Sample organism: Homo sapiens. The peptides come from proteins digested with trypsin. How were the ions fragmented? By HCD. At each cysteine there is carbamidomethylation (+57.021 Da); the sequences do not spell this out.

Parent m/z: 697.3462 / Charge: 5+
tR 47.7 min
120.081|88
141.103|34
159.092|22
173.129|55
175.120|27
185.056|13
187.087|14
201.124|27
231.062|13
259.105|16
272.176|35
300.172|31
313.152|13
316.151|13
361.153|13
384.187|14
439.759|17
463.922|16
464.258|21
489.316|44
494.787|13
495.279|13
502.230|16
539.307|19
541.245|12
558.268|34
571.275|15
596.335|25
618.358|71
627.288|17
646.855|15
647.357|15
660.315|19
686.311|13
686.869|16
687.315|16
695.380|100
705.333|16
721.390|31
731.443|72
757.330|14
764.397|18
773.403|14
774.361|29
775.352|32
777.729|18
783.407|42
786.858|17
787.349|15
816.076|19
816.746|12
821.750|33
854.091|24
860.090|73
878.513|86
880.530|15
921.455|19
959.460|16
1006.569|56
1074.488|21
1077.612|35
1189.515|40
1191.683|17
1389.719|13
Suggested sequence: LWSNGFSLDDGELRPYNEPTNAQFLESVKR
Estimated confidence: 99%
Other possibilities: nothing close
Formula: C155H232N42O50
Monoisotopic mass: 3481.6902 Da
Source protein: UBX domain-containing protein 2B (UBXN2B, Q14CS0)
Protein's organism: Homo sapiens
Observed mass: 3481.695 Da
Residues the ladder does not order: L1-W2, S3-G5, S7-L8, L13-E18, S27-K29
Peak assignments: 175.120 y1, 489.316 y4, 618.358 y5, 731.443 y6, 878.513 y7, 439.759 y7^2, 1006.569 y8, 1077.612 y9, 539.307 y9^2, 596.335 y10^2, 646.855 y11^2, 695.380 y12^2, 463.922 y12^3, 721.390 y18^3, 764.397 y19^3, 783.407 y20^3, 821.750 y21^3, 860.090 y22^3, 300.172 b2, 558.268 b5, 705.333 b6, 494.787 y8-H2O^2, 495.279 y8-NH3^2, 686.869 y12-NH3^2, 541.245 b5-NH3, 774.361 b7-H2O, 775.352 b7-NH3, 272.176 a2, 173.129 internal-SL-CO, 201.124 internal-SL, 231.062 internal-DD, 259.105 internal-SNG, 313.152 internal-PTN, 316.151 internal-SLD, 384.187 internal-PTNA, 120.081 imm(F), 159.092 imm(W), 464.258 y12^3 13C, 647.357 y11^2 13C